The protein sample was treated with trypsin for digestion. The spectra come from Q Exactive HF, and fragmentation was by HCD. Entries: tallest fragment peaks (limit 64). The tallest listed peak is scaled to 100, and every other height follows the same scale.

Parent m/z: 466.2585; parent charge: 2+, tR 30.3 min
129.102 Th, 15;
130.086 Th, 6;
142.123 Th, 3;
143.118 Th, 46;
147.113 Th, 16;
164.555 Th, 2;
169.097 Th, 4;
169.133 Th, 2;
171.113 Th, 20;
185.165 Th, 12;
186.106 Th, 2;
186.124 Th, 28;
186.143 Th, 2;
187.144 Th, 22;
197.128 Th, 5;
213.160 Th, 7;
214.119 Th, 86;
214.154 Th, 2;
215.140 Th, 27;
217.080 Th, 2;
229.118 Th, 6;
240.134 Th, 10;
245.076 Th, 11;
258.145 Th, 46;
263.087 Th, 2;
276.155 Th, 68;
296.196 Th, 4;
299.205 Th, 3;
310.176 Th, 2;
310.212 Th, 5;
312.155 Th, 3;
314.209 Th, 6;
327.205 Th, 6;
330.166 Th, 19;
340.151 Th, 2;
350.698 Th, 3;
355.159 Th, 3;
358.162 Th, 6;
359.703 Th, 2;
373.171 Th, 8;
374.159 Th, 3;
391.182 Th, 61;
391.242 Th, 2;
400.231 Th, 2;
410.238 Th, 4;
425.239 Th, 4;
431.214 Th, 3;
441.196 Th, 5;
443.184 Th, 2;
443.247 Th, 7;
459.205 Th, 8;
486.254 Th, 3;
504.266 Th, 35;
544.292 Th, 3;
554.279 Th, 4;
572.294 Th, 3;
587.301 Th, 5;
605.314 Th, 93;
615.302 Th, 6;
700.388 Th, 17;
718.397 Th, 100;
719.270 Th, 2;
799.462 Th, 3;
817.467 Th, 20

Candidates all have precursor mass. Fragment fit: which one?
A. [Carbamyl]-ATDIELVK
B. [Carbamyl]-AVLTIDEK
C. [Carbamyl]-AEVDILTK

Candidate B. Number of matched b and y ions: 2 for A, 10 for B and 2 for C.

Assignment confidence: 0.90
Fragment assignments: y1-H2O = 129.102; y1-NH3 = 130.086; y1 = 147.113; internal-VL-CO = 185.165; a2 = 186.124; internal-LT-CO = 187.144; internal-LT-H2O = 197.128; internal-VL = 213.160; b2 = 214.119; internal-LT = 215.140; internal-DE-CO = 217.080; internal-ID = 229.118; internal-DE = 245.076; y2-H2O = 258.145; y2 = 276.155; internal-VLT-H2O = 296.196; a3 = 299.205; internal-TID-H2O = 312.155; internal-VLT = 314.209; b3 = 327.205; internal-TID = 330.166; internal-IDE-H2O = 340.151; y6-H2O++ = 350.698; internal-IDE = 358.162; y6++ = 359.703; y3-H2O = 373.171; y3-NH3 = 374.159; y3 = 391.182; y7-H2O++ = 400.231; b4-H2O = 410.238; internal-LTID = 443.247; internal-TIDE = 459.205; y4-H2O = 486.254; y4 = 504.266; y5-H2O = 587.301; y5 = 605.314; y6-H2O = 700.388; y6 = 718.397; y7-H2O = 799.462; y7 = 817.467